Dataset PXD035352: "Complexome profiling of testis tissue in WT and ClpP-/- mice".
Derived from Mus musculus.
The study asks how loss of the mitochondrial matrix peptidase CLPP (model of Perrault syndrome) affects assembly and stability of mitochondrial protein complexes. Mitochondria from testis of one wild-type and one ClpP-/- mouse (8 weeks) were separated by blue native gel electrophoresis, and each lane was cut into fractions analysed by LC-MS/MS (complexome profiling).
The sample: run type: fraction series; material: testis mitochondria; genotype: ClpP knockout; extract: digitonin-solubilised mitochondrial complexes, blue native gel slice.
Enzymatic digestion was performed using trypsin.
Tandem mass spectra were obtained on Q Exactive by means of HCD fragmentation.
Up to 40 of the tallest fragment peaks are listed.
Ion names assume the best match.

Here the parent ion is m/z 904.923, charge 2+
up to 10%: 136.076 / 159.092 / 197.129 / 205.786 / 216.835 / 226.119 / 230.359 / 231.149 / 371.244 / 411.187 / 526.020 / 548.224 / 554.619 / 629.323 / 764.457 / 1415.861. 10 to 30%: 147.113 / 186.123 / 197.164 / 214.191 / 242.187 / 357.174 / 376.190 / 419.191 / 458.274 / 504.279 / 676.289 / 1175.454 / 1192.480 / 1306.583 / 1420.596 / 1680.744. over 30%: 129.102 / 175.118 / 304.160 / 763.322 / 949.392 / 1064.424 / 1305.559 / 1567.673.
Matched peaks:
m/z 159.092: immonium W
m/z 175.118: y1
m/z 214.191: a2
m/z 242.187: b2
m/z 304.160: y2
m/z 357.174: internal DLQ
m/z 371.244: b3-H2O
m/z 419.191: y3
m/z 504.279: b4
m/z 548.224: y4
m/z 676.289: y5
m/z 763.322: y6
m/z 949.392: y7
m/z 1064.424: y8
m/z 1175.454: y9-NH3
m/z 1192.480: y9
m/z 1305.559: y10
m/z 1420.596: y11
m/z 1567.673: y12
m/z 1680.744: y13
Possible peptides:
1) KIFDLQDWSQEDER (firm)
Modified residues: none
Chemical formula: C79H117N21O28
Theoretical neutral mass: 1807.8377 Da
Intensity explained: 65%
Backbone bonds with an ion: 13 of 13
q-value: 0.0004
Organism: Mus musculus
Residues whose order the peaks leave open: none